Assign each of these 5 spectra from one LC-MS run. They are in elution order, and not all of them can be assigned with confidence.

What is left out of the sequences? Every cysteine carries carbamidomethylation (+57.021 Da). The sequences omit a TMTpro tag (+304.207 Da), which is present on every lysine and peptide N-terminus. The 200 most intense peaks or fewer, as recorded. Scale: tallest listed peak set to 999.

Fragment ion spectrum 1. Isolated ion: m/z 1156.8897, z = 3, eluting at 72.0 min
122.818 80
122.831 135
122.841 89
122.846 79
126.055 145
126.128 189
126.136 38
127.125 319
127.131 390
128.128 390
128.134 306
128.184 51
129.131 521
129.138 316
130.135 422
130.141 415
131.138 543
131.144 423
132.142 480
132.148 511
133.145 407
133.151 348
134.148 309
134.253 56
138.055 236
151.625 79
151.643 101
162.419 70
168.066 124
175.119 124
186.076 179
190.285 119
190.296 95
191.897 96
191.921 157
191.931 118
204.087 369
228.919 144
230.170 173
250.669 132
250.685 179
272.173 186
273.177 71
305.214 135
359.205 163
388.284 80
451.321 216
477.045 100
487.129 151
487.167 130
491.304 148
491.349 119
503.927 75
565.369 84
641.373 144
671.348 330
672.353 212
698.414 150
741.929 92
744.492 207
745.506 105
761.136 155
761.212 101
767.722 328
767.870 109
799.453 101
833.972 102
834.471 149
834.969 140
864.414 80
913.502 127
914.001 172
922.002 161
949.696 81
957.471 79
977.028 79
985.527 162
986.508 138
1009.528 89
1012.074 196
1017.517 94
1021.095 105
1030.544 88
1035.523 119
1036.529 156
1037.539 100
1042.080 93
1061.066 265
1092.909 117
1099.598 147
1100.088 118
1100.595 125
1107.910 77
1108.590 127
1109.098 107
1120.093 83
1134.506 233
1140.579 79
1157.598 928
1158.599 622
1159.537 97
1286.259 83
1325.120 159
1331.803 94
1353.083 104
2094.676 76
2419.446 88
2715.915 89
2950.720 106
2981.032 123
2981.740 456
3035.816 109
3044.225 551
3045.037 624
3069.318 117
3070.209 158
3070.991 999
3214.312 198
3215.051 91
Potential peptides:
1. KQAEDTISNASSQLSS[+79.9663]PPTS[+79.9663]PQSSPR: tentative, 40%
2. KQAEDTISNASSQLS[+79.9663]SPPTS[+79.9663]PQSSPR: speculative, 10%
3. KQAEDTISNASS[+79.9663]QLS[+79.9663]SPPTSPQSSPR: speculative, 5%
4. KQAEDTISNAS[+79.9663]SQLS[+79.9663]SPPTSPQSSPR: speculative, 5%
5. another sequence or form: tentative, 40%
Too few site-determining ions to place the modification firmly.
Ion assignments, assuming the first:
175.119 y(1)
272.173 y(2)
359.205 y(3)
671.348 y(6)
641.373 b(6)²⁺
833.972 b(10)²⁺
1035.523 y(10)-H3PO4
305.214 cleaved tag
126.128 reporter
126.136 reporter
127.125 reporter
127.131 reporter
128.128 reporter
128.134 reporter
129.131 reporter
129.138 reporter
130.135 reporter
130.141 reporter
131.138 reporter
131.144 reporter
132.142 reporter
132.148 reporter
133.145 reporter
133.151 reporter
134.148 reporter
273.177 y(2) M+1
672.353 y(6) M+1
834.471 b(10)²⁺ M+1
834.969 b(10)²⁺ M+2

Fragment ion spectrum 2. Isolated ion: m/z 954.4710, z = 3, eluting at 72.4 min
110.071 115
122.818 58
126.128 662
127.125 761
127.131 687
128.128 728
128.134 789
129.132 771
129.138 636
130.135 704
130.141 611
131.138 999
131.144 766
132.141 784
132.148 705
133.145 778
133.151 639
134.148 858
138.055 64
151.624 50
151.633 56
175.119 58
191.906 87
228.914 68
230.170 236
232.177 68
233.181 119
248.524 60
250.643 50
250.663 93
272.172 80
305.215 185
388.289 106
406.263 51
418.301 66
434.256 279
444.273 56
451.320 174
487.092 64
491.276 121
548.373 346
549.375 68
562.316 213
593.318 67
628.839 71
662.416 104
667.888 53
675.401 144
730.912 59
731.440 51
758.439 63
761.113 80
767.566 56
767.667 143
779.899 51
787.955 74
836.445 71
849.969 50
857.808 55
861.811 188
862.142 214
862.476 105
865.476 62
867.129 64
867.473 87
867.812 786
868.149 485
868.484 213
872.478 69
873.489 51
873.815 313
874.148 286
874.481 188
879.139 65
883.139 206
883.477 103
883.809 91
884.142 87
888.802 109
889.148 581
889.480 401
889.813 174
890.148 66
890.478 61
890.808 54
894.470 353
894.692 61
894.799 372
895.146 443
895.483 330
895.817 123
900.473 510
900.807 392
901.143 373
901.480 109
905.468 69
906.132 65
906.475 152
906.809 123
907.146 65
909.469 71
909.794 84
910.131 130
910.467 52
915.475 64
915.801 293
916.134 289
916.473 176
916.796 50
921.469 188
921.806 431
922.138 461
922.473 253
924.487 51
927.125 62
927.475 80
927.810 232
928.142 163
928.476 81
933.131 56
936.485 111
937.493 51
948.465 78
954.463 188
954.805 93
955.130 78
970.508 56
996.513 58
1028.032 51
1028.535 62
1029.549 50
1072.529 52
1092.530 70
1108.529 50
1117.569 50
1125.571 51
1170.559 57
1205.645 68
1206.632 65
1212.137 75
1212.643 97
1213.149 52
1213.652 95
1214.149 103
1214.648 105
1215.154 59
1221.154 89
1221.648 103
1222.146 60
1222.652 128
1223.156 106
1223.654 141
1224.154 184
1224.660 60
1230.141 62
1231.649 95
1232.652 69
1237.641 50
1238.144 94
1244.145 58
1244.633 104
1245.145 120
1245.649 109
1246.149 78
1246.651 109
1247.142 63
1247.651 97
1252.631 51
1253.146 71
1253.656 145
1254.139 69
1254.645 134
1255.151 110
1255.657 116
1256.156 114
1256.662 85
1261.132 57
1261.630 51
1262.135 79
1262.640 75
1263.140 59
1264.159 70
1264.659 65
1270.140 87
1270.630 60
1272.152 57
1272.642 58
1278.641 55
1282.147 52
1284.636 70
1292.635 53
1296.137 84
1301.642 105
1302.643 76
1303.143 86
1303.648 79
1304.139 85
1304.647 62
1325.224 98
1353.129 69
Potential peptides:
1. EQLM[+15.9949]NSS[+79.9663]LGSGTASLRS[+79.9663]NPK: tentative, 45%
2. EQLM[+15.9949]NS[+79.9663]SLGSGTASLRS[+79.9663]NPK: tentative, 45%
Too few site-determining ions to place the modification firmly.
Ion assignments, assuming the first:
451.320 y(1)
548.373 y(2)
662.416 y(3)
593.318 y(7)²⁺
628.839 y(8)²⁺
779.899 y(12)²⁺
836.445 y(13)²⁺
434.256 b(1)
562.316 b(2)
675.401 b(3)
936.485 b(5)
731.440 y(4)-H3PO4
444.273 y(5)-H3PO4²⁺
730.912 y(12)-H3PO4²⁺
758.439 b(4)-CH4SO
872.478 b(5)-CH4SO
1092.530 b(7)-H3PO4
1108.529 b(18)-H3PO4²⁺
406.263 a(1)
921.806 p-H3PO4³⁺
933.131 p-CH4SO³⁺
948.465 p-H2O³⁺
954.463 p³⁺
305.215 cleaved tag
126.128 reporter
127.125 reporter
127.131 reporter
128.128 reporter
128.134 reporter
129.132 reporter
129.138 reporter
130.135 reporter
130.141 reporter
131.138 reporter
131.144 reporter
132.141 reporter
132.148 reporter
133.145 reporter
133.151 reporter
134.148 reporter
549.375 y(2) M+1
873.489 b(5)-CH4SO M+1
922.138 p-H3PO4³⁺ M+1
922.473 p-H3PO4³⁺ M+2
937.493 b(5) M+1
954.805 p³⁺ M+1

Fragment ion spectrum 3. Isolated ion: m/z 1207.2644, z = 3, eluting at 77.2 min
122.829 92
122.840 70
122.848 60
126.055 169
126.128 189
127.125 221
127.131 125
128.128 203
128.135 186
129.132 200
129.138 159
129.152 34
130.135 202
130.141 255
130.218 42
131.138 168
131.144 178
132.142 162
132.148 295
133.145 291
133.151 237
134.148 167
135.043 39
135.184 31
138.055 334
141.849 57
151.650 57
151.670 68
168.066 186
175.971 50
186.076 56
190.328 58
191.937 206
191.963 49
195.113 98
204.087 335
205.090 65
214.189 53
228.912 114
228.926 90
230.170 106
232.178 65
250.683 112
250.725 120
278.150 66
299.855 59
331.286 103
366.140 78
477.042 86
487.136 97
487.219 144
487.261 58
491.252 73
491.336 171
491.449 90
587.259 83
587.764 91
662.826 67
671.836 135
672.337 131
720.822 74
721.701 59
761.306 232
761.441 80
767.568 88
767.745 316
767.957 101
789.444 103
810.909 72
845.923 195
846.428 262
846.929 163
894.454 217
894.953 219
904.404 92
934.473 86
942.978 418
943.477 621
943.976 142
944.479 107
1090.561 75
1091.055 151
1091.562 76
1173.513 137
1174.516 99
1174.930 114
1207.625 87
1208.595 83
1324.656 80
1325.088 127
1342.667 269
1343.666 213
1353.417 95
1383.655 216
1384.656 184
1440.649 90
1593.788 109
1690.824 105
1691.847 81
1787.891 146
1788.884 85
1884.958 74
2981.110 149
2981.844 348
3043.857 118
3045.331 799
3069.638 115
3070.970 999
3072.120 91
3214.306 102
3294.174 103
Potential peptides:
1. RTSLDS[+79.9663]GHSDPPTPPPPLPLPGDEGGSPASGSR: speculative, 35%
2. RTSLDSGHS[+79.9663]DPPTPPPPLPLPGDEGGSPASGSR: speculative, 20%
3. RTS[+79.9663]LDSGHSDPPTPPPPLPLPGDEGGSPASGSR: speculative, 20%
4. RT[+79.9663]SLDSGHSDPPTPPPPLPLPGDEGGSPASGSR: speculative, 15%
Too few site-determining ions to place the modification firmly.
Ion assignments, assuming the first:
904.404 y(10)
1173.513 y(13)
587.259 y(13)²⁺
1383.655 y(15)
1593.788 y(17)
1690.824 y(18)
845.923 y(18)²⁺
1787.891 y(19)
894.454 y(19)²⁺
1884.958 y(20)
942.978 y(20)²⁺
1090.561 y(23)²⁺
1440.649 b(10)
720.822 b(10)²⁺
934.473 y(20)-NH3²⁺
1342.667 b(10)-H3PO4
671.836 b(10)-H3PO4²⁺
126.128 reporter
127.125 reporter
127.131 reporter
128.128 reporter
128.135 reporter
129.132 reporter
129.138 reporter
130.135 reporter
130.141 reporter
131.138 reporter
131.144 reporter
132.142 reporter
132.148 reporter
133.145 reporter
133.151 reporter
134.148 reporter
587.764 y(13)²⁺ M+1
672.337 b(10)-H3PO4²⁺ M+1
846.428 y(18)²⁺ M+1
846.929 y(18)²⁺ M+2
894.953 y(19)²⁺ M+1
943.477 y(20)²⁺ M+1
943.976 y(20)²⁺ M+2
944.479 y(20)²⁺ M+3
1091.055 y(23)²⁺ M+1
1091.562 y(23)²⁺ M+2
1174.516 y(13) M+1
1343.666 b(10)-H3PO4 M+1
1384.656 y(15) M+1
1788.884 y(19) M+1

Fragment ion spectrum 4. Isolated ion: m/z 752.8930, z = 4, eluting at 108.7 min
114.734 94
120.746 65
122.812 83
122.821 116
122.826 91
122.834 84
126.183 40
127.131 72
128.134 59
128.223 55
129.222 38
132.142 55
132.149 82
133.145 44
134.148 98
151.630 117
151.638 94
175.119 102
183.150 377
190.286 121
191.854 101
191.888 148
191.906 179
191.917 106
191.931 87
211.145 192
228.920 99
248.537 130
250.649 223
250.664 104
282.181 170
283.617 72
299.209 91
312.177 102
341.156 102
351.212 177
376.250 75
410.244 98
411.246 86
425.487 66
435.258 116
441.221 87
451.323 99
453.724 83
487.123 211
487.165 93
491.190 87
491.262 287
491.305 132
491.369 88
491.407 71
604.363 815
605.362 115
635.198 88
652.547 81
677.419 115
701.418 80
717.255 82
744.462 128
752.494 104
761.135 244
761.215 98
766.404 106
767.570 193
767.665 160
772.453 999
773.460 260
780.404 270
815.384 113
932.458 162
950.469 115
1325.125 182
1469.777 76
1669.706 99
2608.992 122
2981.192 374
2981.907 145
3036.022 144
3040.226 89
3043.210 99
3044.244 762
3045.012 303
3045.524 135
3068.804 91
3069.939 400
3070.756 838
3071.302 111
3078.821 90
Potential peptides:
1. ALDPAPLAQPTPLGSVQTS[+79.9663]PELEHR: fair, 80%
2. ALDPAPLAQPTPLGSVQT[+79.9663]SPELEHR: speculative, 10%
Too few site-determining ions to place the modification firmly.
Ion assignments, assuming the first:
175.119 y(1)
312.177 y(2)
441.221 y(3)
780.404 y(6)
815.384 y(14)²⁺
376.250 b(1)
604.363 b(3)
701.418 b(4)
772.453 b(5)
950.469 y(8)-H3PO4
766.404 y(14)-H3PO4²⁺
744.462 a(5)
282.181 internal APL
127.131 reporter
128.134 reporter
132.142 reporter
132.149 reporter
133.145 reporter
134.148 reporter
605.362 b(3) M+1
773.460 b(5) M+1

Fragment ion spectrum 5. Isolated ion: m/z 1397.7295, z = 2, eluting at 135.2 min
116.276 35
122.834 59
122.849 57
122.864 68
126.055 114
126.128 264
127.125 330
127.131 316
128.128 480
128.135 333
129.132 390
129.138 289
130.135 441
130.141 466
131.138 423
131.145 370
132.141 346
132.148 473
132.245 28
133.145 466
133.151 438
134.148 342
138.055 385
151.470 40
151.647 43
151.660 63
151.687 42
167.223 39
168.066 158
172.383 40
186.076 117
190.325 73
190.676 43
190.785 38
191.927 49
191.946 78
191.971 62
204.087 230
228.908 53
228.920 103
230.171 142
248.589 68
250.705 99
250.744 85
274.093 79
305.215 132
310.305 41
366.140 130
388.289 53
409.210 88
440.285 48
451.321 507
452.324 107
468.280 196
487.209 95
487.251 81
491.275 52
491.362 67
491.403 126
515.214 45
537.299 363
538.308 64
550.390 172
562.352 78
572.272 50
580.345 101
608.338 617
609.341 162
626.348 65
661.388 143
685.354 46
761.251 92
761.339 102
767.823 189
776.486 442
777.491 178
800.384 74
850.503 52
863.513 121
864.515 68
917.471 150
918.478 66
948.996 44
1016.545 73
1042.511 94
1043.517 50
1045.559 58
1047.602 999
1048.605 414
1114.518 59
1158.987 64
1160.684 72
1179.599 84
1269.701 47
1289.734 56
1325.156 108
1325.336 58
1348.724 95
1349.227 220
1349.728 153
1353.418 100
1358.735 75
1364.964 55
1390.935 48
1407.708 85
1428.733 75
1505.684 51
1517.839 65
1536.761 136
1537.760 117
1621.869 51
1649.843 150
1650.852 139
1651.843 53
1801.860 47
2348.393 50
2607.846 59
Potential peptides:
1. YS[+79.9663]APPDVYLDEIPSSPEVK: good, 90%
Ion assignments:
451.321 y(1)
550.390 y(2)
776.486 y(4)
863.513 y(5)
1047.602 y(7)
1160.684 y(8)
1289.734 y(9)
1517.839 y(11)
468.280 b(1)
1114.518 b(7)
1505.684 b(10)
537.299 b(2)-H3PO4
608.338 b(3)-H3PO4
917.471 b(6)-H3PO4
1016.545 b(7)-H3PO4
1179.599 b(8)-H3PO4
1407.708 b(10)-H3PO4
1536.761 b(11)-H3PO4
1649.843 b(12)-H3PO4
440.285 a(1)
1348.724 p-H3PO4²⁺
409.210 internal PPDV
572.272 internal PPDVY
685.354 internal PPDVYL
305.215 cleaved tag
126.128 reporter
127.125 reporter
127.131 reporter
128.128 reporter
128.135 reporter
129.132 reporter
129.138 reporter
130.135 reporter
130.141 reporter
131.138 reporter
131.145 reporter
132.141 reporter
132.148 reporter
133.145 reporter
133.151 reporter
134.148 reporter
452.324 y(1) M+1
538.308 b(2)-H3PO4 M+1
609.341 b(3)-H3PO4 M+1
777.491 y(4) M+1
864.515 y(5) M+1
918.478 b(6)-H3PO4 M+1
1048.605 y(7) M+1
1349.227 p-H3PO4²⁺ M+1
1349.728 p-H3PO4²⁺ M+2
1537.760 b(11)-H3PO4 M+1
1650.852 b(12)-H3PO4 M+1
1651.843 b(12)-H3PO4 M+2

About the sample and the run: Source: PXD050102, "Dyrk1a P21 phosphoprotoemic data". The sample originates from Mus musculus. The study characterises knock-in mice carrying a human autism-linked Dyrk1a frameshift mutation (I48K) and tests whether early chronic lithium treatment rescues their phenotypes. Whole-brain phospho-proteomes were compared between wild-type and mutant mice, vehicle- or lithium-treated, at postnatal day 21. Only two fraction runs are deposited, so each run likely holds several conditions. Experimental condition: material: whole brain; time: postnatal day 21; extract: phosphopeptide immunoaffinity enrichment. Protease for the digest: trypsin. Mass spectrometer: Orbitrap Fusion. Fragmentation method: HCD.